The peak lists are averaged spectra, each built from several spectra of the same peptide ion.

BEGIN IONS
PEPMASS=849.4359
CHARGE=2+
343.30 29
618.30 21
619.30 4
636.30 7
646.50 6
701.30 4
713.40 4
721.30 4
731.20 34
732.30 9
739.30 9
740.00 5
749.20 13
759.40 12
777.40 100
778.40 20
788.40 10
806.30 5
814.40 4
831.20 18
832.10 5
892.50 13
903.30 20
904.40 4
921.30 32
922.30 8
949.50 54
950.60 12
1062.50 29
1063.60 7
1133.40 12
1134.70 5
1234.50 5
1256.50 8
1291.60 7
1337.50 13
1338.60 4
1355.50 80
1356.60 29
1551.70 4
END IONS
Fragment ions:
* 343.30 = y3 +PVK
* 777.40 = y7
* 892.50 = y8 +D
* 949.50 = y9 +G
* 1062.50 = y10 +L
* 1133.40 = y11 +A
* 1234.50 = y12 +T
* 1291.60 = y13 +G
* 646.50 = y13^2
* 739.30 = y14^2 +W
* 636.30 = b6
* 749.20 = b7 +L
* 806.30 = b8 +G
* 921.30 = b9 +D
* 1256.50 = b12 +PHT
* 1355.50 = b13 +V
* 1551.70 = b15 +PV
* 759.40 = y7-H2O
* 618.30 = b6-H2O
* 731.20 = b7-H2O
* 788.40 = b8-H2O
* 903.30 = b9-H2O
* 1337.50 = b13-H2O
* 721.30 = a7
* 619.30 = b6-H2O+i
* 732.30 = b7-H2O+i
* 778.40 = y7+i
* 904.40 = b9-H2O+i
* 922.30 = b9+i
* 950.60 = y9+i
* 1063.60 = y10+i
* 1338.60 = b13-H2O+i
* 1356.60 = b13+i
First choice: GYWGTALGDPHTVPVK
Chance of being right: 99%
Mods: none | Chemical formula: C79H116N20O22 | Calculated mass: 1696.8573 Da | Explained intensity: 93% | Protein: Small ribosomal subunit protein uS5 (rps2, O74892) | Protein positions: 141-156 | Order taken from the database: G1-Y2, P10-T12, P14-V15

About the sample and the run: The sample material stems from Schizosaccharomyces pombe. Fragmented using CID. Fragment m/z values are accurate only to about 0.5.